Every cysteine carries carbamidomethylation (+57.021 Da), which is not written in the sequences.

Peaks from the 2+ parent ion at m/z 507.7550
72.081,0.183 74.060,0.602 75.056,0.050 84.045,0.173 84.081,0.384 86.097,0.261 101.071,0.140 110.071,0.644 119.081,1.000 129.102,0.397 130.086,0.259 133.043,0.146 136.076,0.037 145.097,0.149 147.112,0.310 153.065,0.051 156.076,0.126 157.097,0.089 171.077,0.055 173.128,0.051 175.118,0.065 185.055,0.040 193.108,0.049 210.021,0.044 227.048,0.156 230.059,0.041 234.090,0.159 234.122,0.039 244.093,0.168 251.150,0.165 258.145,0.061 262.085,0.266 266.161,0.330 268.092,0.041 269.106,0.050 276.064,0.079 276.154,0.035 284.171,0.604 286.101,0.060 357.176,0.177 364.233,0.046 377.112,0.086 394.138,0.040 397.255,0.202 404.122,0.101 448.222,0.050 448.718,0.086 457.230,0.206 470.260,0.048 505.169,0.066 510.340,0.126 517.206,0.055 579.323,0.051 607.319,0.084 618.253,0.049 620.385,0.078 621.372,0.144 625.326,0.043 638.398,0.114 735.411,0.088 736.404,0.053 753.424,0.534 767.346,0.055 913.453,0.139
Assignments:
m/z 74.060: a1
m/z 84.045: immonium Q-NH3
m/z 84.081: immonium K-NH3
m/z 86.097: immonium L/I
m/z 101.071: immonium Q
m/z 110.071: immonium H
m/z 129.102: y1-H2O
m/z 130.086: y1-NH3
m/z 133.043: immonium C(cam)
m/z 147.112: y1
m/z 234.090: a2
m/z 244.093: DQ internal
m/z 251.150: LH internal
m/z 262.085: b2
m/z 266.161: y2-H2O
m/z 276.064: CD internal
m/z 284.171: y2
m/z 357.176: DQL internal
m/z 364.233: LLH internal
m/z 377.112: b3
m/z 397.255: y3
m/z 404.122: CDQ internal
m/z 448.222: y7-H2O++
m/z 448.718: y7-NH3++
m/z 457.230: y7++
m/z 470.260: DQLL internal
m/z 505.169: b4
m/z 510.340: y4
m/z 517.206: CDQL internal
m/z 618.253: b5
m/z 621.372: y5-NH3
m/z 638.398: y5
m/z 735.411: y6-H2O
m/z 736.404: y6-NH3
m/z 753.424: y6
m/z 913.453: y7
What it could be: {"TCDQLLHK": "secure, 99%"}
Mass error: -1.0 ppm | Intensity explained: 73% | Backbone bonds with an ion: 7 of 7 | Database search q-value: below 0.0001 | From protein: proton-translocating NAD(P)(+) transhydrogenase (MEDL_67650, A0A8S3VGK0) | Species: Mytilus edulis | Measured neutral mass: 1013.495 Da | Residues whose order the peaks leave open: none

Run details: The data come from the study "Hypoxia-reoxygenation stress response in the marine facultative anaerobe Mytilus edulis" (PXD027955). The biological material was derived from Mytilus edulis. Peptides were produced with trypsin as the protease. Spectra were acquired on Q Exactive.